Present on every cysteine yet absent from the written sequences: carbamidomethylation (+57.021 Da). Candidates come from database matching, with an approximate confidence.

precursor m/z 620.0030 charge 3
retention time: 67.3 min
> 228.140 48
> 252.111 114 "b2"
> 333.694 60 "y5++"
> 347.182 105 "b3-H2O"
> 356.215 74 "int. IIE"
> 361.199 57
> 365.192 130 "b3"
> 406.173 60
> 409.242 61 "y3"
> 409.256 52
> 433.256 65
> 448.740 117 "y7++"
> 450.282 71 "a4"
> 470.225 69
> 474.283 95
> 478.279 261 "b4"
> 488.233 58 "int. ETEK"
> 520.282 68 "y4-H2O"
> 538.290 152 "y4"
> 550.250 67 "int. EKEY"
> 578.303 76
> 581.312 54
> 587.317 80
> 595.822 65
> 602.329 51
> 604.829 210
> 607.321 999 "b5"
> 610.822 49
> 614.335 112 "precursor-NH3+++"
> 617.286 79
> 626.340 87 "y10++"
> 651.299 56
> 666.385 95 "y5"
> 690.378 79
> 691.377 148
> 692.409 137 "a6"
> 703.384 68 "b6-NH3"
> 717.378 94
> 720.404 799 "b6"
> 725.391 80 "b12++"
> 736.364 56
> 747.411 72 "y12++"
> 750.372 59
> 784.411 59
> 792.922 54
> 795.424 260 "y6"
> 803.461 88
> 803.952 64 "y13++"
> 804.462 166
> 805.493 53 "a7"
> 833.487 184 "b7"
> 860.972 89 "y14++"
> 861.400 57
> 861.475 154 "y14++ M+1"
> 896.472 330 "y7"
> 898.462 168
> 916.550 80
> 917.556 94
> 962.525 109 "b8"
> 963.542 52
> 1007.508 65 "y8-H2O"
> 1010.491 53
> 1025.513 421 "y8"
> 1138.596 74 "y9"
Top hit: HNIIELIETEKEYVK
Estimated confidence: 99%
Calculated mass: 1856.9884 Da
Precursor mass error: -0.6 ppm
Share of listed intensity explained: 69%
Bond coverage: 12 of 14
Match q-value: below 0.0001
Measured neutral mass: 1856.987 Da
Residues whose order the peaks leave open: Y13-K15

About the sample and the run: Species of origin: Adineta vaga. The peptides come from proteins digested with trypsin. MS instrument: timsTOF Pro.